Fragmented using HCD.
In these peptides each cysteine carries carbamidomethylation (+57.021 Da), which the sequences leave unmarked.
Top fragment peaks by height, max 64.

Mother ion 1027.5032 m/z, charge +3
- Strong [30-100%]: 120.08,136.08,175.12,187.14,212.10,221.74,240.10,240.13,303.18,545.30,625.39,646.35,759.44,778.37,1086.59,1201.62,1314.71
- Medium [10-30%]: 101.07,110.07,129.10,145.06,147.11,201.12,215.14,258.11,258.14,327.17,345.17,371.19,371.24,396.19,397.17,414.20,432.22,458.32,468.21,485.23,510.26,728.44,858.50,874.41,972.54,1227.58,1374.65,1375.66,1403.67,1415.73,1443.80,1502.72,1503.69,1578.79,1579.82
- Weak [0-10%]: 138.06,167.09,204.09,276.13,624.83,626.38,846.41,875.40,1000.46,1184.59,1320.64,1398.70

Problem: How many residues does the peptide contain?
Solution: Length: 26 residues.

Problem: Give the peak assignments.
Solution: immonium Q = 101.07 | immonium H = 110.07 | immonium F = 120.08 | immonium Y = 136.08 | b1 = 145.06 | y1 = 175.12 | int. TL-CO = 187.14 | int. IS = 201.12 | int. TL = 215.14 | int. EQ-H2O = 240.10 | b2-H2O = 240.13 | int. EQ = 258.11 | b2 = 258.14 | int. QF = 276.13 | y2 = 303.18 | b3-H2O = 327.17 | b3 = 345.17 | int. LEQ = 371.19 | b4-H2O = 414.20 | y3 = 432.22 | b5-H2O = 485.23 | y4 = 545.30 | y5 = 646.35 | y6 = 759.44 | a8 = 846.41 | y7 = 858.50 | b8 = 874.41 | b15-NH3(2+) = 875.40 | y8 = 972.54 | y9 = 1086.59 | y10-NH3 = 1184.59 | y10 = 1201.62 | b11 = 1227.58 | y11 = 1314.71 | b12 = 1374.65 | y12-NH3 = 1398.70 | y24-NH3(2+) = 1403.67 | y12 = 1415.73 | b13 = 1502.72 | y13 = 1578.79

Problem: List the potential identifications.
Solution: (carb)-TISSASFHPQQFQYTLDNNVLTLEQR, confident

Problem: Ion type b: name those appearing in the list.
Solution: b1, b2, b3, b8, b11, b12 and b13.

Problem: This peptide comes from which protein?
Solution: Phytanoyl-CoA dioxygenase, peroxisomal (PHYH, O14832), residues 33 to 58.

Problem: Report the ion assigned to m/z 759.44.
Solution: Peak m/z 759.44 -> y6: the last 6 residues (LTLEQR), charge 1+.

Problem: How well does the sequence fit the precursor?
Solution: The calculated m/z is 1027.5073, so the error is -3.9 ppm.